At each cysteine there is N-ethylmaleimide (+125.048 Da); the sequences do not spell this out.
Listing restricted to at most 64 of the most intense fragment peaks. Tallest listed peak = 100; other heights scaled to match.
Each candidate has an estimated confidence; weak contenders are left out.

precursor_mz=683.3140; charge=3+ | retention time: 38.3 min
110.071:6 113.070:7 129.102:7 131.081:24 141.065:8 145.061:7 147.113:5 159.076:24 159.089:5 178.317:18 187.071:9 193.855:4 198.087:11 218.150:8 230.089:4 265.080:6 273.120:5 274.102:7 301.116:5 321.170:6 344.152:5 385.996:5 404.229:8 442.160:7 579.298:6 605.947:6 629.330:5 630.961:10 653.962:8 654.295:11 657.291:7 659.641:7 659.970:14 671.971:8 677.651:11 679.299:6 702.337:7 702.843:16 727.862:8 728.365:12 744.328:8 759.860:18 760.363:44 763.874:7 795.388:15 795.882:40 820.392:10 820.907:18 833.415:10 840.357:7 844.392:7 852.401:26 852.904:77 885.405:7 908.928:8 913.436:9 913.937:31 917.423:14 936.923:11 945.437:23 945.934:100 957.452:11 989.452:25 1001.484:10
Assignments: 147.11 -> y1 | 218.15 -> y2 | 404.23 -> y3 | 1001.48 -> y8 | 579.30 -> y9^2 | 759.86 -> y12^2 | 852.40 -> y14^2 | 945.44 -> y16^2 | 159.08 -> b2 | 129.10 -> y1-H2O | 727.86 -> y12-CH4SO^2 | 913.44 -> y16-CH4SO^2 | 936.92 -> y16-NH3^2 | 141.07 -> b2-H2O | 198.09 -> b3-H2O | 442.16 -> b5-NH3 | 131.08 -> a2 | 274.10 -> internal SGE | 301.12 -> internal GEN | 110.07 -> imm. H | 159.09 -> imm. W | 728.37 -> y12-CH4SO^2+i
Shortlist:
  ASGENADM(ox)VRPSHFEWAK - 99%
Calculated monoisotopic mass: 2046.9218 Da; Mass error: -0.8 ppm; Explained intensity: 28%; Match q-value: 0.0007; Precursor neutral mass: 2046.920 Da; Order taken from the database: A1-S2, G3-E4, N5-A6, D7-V9, P11-E15

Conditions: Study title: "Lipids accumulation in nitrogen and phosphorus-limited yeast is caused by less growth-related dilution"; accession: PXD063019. The study covers Yarrowia lipolytica and Rhodotorula toruloides. Sample details: strain: IFO0880; material: cells; method: label-free data-dependent acquisition, Orbitrap Fusion Lumos. Digestion protease: trypsin. Which fragmentation method? HCD.